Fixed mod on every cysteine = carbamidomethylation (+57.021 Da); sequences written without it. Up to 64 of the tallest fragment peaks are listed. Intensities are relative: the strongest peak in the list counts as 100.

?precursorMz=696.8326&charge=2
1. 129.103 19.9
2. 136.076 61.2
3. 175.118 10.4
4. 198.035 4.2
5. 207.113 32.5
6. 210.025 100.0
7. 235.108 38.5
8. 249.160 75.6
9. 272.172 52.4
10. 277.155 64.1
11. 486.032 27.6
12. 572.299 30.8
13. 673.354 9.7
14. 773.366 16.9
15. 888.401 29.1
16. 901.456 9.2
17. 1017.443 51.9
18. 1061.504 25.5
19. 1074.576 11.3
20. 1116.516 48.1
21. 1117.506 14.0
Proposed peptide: LYVEDCGNAVPR, probability 0.99
Calculated monoisotopic mass: 1391.6503 Da; Mass error: +0.2 ppm; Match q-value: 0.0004; Taxon: Pseudomonas putida; Precursor neutral mass: 1391.651 Da; Residues the ladder does not order: L1-Y2, C6-V10
Peak assignments: y1 at 175.118; y2 at 272.172; y7 at 773.366; y8 at 888.401; y9 at 1017.443; y10 at 1116.516; b2 at 277.155; a2 at 249.160; imm(Y) at 136.076

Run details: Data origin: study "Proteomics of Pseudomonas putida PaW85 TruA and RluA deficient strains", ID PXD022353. Material from Pseudomonas putida KT2440 was analysed. Conditions of this sample: strain: PaW85 (KT2440 isogenic); material: whole cells; genotype: wild type; medium: M9 glucose + casamino acids; time: mid-log phase. The protein sample was treated with trypsin for digestion. Instrument: LTQ Orbitrap XL.